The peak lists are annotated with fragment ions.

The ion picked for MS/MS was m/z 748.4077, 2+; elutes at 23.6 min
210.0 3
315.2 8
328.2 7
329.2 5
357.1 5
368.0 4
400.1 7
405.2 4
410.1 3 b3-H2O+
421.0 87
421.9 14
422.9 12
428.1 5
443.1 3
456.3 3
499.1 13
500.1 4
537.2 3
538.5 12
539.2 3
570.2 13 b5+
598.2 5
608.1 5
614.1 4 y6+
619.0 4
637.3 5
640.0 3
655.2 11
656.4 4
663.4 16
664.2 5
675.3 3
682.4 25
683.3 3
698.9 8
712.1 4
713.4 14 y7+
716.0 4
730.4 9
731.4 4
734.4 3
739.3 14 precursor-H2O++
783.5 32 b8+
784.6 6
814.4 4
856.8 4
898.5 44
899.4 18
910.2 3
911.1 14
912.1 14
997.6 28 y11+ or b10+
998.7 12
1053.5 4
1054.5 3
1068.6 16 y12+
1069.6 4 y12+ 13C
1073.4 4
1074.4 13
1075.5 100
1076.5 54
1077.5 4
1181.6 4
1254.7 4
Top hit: RRDAAAAAVDGAVPR
Confidence: 99%
Modifications: none; Calculated mass: 1494.8015 Da; Precursor mass error: -0.5 ppm; Share of listed intensity explained: 17%; Cleavages seen: 4 of 14; Neutral mass: 1494.801 Da

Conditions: Cleaved with trypsin. MS/MS fragmentation: CID. MS2 resolution: low (0.5 m/z tolerance).